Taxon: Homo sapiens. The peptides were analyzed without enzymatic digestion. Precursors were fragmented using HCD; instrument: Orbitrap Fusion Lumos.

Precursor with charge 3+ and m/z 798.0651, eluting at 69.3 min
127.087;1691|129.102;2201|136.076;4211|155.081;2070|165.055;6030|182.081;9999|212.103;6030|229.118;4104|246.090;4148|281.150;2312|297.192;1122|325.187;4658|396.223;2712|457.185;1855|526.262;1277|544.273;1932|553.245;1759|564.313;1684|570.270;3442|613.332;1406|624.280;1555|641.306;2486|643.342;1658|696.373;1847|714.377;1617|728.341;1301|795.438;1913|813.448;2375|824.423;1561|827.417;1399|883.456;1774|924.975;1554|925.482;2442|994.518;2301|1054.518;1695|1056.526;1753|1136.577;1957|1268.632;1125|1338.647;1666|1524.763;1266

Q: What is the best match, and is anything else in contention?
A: MNPNIASVQTNEVGLKQADTVY
Reliability: firm, 99%

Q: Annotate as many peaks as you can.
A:
y1	182.08
internal-NP	212.10
internal-PNI	325.19
imm(Y)	136.08
b2	246.09
internal-EV	229.12
b5	570.27
internal-PNIA	396.22
b6	641.31
y2	281.15
y9	994.52
b4	457.19
b5-NH3	553.25
b10	1056.53
y7	824.42
b6-NH3	624.28
b8	827.42
b7	728.34

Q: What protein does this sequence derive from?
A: Carbamoyl-phosphate synthase [ammonia], mitochondrial (CPS1, P31327), residues 462 to 483.

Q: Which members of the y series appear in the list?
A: y1, y2, y7 and y9.